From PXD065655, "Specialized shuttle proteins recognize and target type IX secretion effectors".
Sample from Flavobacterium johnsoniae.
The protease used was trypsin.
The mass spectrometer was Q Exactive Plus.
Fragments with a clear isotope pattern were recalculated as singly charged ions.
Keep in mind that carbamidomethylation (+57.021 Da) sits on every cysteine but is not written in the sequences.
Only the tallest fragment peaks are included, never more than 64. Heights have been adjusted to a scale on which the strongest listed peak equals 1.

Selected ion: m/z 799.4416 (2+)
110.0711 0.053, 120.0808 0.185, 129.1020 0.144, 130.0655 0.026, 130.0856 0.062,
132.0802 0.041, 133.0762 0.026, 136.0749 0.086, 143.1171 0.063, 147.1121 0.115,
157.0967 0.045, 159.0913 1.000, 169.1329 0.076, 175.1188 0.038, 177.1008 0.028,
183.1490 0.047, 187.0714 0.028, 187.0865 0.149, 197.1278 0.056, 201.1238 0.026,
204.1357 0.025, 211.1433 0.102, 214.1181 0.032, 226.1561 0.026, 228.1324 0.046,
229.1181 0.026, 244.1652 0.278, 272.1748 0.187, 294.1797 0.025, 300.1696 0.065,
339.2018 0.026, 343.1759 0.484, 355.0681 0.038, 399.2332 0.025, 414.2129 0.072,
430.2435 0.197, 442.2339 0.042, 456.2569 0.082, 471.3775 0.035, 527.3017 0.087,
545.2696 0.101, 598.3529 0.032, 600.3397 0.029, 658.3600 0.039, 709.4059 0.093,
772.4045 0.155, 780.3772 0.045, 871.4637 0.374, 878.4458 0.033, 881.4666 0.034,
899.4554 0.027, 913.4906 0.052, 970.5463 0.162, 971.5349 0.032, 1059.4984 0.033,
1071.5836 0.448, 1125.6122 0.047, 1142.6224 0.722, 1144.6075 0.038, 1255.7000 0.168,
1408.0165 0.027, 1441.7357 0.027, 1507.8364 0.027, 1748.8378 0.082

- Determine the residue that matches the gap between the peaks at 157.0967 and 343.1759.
  Between the peaks lies a gap of 186.0792, matching tryptophan (W), for which the residue mass is 186.0793.

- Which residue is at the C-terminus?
  Lysine, symbol K.

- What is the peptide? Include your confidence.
  GVWIATVVNIDWPK
Reliability: high, 99%
Competing matches: none

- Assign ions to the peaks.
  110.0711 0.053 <unassigned>, 120.0808 0.185 <unassigned>, 129.1020 0.144 <a2>, 130.0655 0.026 <unassigned>, 130.0856 0.062 <y1-NH3>,
132.0802 0.041 <unassigned>, 133.0762 0.026 <unassigned>, 136.0749 0.086 <unassigned>, 143.1171 0.063 <unassigned>, 147.1121 0.115 <y1>,
157.0967 0.045 <b2>, 159.0913 1.000 <W immonium>, 169.1329 0.076 <unassigned>, 175.1188 0.038 <unassigned>, 177.1008 0.028 <unassigned>,
183.1490 0.047 <unassigned>, 187.0714 0.028 <unassigned>, 187.0865 0.149 <unassigned>, 197.1278 0.056 <unassigned>, 201.1238 0.026 <int(TV)>,
204.1357 0.025 <unassigned>, 211.1433 0.102 <unassigned>, 214.1181 0.032 <int(VN)>, 226.1561 0.026 <y2-H2O>, 228.1324 0.046 <int(NI)>,
229.1181 0.026 <int(ID)>, 244.1652 0.278 <y2>, 272.1748 0.187 <int(WI-CO)>, 294.1797 0.025 <unassigned>, 300.1696 0.065 <int(WI)>,
339.2018 0.026 <unassigned>, 343.1759 0.484 <b3>, 355.0681 0.038 <unassigned>, 399.2332 0.025 <unassigned>, 414.2129 0.072 <unassigned>,
430.2435 0.197 <y3>, 442.2339 0.042 <unassigned>, 456.2569 0.082 <b4>, 471.3775 0.035 <unassigned>, 527.3017 0.087 <b5>,
545.2696 0.101 <y4>, 598.3529 0.032 <unassigned>, 600.3397 0.029 <unassigned>, 658.3600 0.039 <y5>, 709.4059 0.093 <b7-H2O>,
772.4045 0.155 <y6>, 780.3772 0.045 <unassigned>, 871.4637 0.374 <y7>, 878.4458 0.033 <unassigned>, 881.4666 0.034 <unassigned>,
899.4554 0.027 <unassigned>, 913.4906 0.052 <unassigned>, 970.5463 0.162 <y8>, 971.5349 0.032 <unassigned>, 1059.4984 0.033 <unassigned>,
1071.5836 0.448 <y9>, 1125.6122 0.047 <unassigned>, 1142.6224 0.722 <y10>, 1144.6075 0.038 <unassigned>, 1255.7000 0.168 <y11>,
1408.0165 0.027 <unassigned>, 1441.7357 0.027 <unassigned>, 1507.8364 0.027 <unassigned>, 1748.8378 0.082 <unassigned>